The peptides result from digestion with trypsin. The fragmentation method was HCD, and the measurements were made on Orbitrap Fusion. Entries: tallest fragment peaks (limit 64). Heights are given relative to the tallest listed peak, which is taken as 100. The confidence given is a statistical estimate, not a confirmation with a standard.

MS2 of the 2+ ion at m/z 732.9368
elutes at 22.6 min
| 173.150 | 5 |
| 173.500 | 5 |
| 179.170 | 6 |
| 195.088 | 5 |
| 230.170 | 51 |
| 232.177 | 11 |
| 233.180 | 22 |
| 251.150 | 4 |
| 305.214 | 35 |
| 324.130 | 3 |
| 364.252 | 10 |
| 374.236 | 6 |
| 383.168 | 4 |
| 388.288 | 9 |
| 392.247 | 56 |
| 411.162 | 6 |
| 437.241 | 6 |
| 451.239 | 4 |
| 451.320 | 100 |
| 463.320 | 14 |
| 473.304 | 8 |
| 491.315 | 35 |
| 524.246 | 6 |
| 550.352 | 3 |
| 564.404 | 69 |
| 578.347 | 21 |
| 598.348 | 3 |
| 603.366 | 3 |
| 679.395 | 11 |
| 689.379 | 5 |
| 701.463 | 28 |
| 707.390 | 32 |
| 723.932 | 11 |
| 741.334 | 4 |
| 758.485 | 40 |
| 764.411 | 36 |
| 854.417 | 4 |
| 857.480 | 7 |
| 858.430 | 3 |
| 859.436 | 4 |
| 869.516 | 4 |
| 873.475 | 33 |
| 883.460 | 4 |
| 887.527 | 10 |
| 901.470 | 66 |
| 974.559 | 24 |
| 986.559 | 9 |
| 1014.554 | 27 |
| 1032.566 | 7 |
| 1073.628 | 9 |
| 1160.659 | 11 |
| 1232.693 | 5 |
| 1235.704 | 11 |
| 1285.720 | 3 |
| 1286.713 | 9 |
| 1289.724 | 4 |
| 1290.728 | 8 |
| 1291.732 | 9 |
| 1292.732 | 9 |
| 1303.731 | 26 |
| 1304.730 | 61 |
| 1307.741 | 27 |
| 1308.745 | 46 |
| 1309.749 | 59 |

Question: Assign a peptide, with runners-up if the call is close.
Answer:
1) (tmtpro)-SVSEGHLK(tmtpro): 0.99

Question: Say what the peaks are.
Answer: 451.320 -> y1 | 564.404 -> y2 | 901.470 -> b6 | 392.247 -> b1 | 758.485 -> y4 | 764.411 -> b5 | 491.315 -> b2 | 305.214 -> intact tag | 873.475 -> a6 | 707.390 -> b4 | 701.463 -> y3 | 1014.554 -> b7 | 974.559 -> y6 | 578.347 -> b3 | 463.320 -> a2 | 723.932 -> p-18^2 | 679.395 -> a4 | 887.527 -> y5 | 364.252 -> a1 | 1073.628 -> y7 | 986.559 -> a7 | 473.304 -> b2-18 | 411.162 -> int SEGH | 195.088 -> int GH | 689.379 -> b4-18 | 251.150 -> int HL | 451.239 -> b6^2 | 869.516 -> y5-18 | 883.460 -> b6-18 | 550.352 -> a3 | 324.130 -> int EGH

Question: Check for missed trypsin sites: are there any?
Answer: None were missed.